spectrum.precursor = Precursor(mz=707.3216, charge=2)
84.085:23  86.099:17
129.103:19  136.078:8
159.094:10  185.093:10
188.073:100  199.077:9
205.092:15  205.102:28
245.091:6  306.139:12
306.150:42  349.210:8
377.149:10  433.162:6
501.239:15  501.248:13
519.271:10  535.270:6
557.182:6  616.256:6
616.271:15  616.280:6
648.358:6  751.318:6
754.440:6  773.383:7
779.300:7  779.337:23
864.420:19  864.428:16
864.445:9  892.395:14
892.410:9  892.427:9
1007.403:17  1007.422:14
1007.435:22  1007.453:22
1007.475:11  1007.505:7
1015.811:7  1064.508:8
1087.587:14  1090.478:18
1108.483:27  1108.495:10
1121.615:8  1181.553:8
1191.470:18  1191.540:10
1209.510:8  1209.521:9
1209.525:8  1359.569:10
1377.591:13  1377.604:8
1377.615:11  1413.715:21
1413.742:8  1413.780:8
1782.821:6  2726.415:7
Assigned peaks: 306.150 [y2], 779.337 [b6], 1007.435 [b8], 864.420 [a7], 1090.478 [b9-18], 86.099 [Imm-L/I], 501.239 [b4], 616.271 [b5], 159.094 [Imm-W], 1108.495 [b9], 1191.540 [b10-18], 892.410 [b7], 136.078 [Imm-Y], 1209.525 [b10]
Candidates, best first:
  SEQRDYIDTTW (0.99)
Molecular formula: C61H88N16O23; Calculated monoisotopic mass: 1412.6208 Da; Matched intensity: 26%; Cleavages seen: 7 of 10; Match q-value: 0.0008; From protein: Surfeit locus protein 4 (SURF4, O15260); Organism: Homo sapiens; Order not shown by the fragments: S1-R4

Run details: The analysed material came from Homo sapiens. The study asks whether the peptide-editing chaperone tapasin focuses the MHC class I peptide repertoire toward high-affinity ligands. MHC class I peptides were eluted from 721.220 cells engineered to express tapasin and one of three closely related allomorphs: HLA-B*44:02 (tapasin dependent), HLA-B*44:05 (tapasin independent) or HLA-B*44:05 W147A (tapasin dependent). The peptides of each line were fractionated into pools and analysed by mass spectrometry. Digestion enzyme: none used. Acquired on TripleTOF 5600.